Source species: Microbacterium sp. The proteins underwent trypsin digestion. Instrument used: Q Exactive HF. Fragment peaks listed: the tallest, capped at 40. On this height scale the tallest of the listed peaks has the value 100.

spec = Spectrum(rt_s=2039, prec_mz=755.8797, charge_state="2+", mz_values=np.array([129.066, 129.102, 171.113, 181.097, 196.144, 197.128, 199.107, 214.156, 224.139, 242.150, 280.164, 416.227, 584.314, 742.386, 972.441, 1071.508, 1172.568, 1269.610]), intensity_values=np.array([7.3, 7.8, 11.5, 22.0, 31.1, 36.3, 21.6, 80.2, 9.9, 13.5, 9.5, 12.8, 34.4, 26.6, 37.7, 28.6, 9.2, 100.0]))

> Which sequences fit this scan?
1. QIPTVDDSAPAPGSR [confident]

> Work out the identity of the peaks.
171.113: internal-PT-CO
181.097: internal-PT-H2O
199.107: internal-PT
214.156: a2+
224.139: b2-H2O+
242.150: b2+
416.227: y4+
584.314: y6+
742.386: y8+
972.441: y10+
1071.508: y11+
1269.610: y13+